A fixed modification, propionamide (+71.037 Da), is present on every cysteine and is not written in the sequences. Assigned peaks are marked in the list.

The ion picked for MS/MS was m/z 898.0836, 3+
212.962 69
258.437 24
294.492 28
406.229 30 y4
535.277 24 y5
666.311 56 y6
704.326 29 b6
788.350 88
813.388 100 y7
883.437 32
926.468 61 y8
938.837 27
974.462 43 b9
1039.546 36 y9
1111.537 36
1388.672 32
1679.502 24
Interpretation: AVEFQEAQAYAEDNSLLFMETSAK
Probability: 90%
Elemental formula: C118H178N28O42S
Calculated mass: 2691.2374 Da
Intensity explained: 51%
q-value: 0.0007
Organism: Bos taurus
Neutral mass: 2691.229 Da

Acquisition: The origin of the sample is Bos taurus. Experimental condition: strain: German Holstein; material: kidney cortex and medulla; medium: total mixed ration, 15% crude protein. Enzyme used for proteolysis: trypsin. Tandem mass spectra were obtained on Q Exactive HF.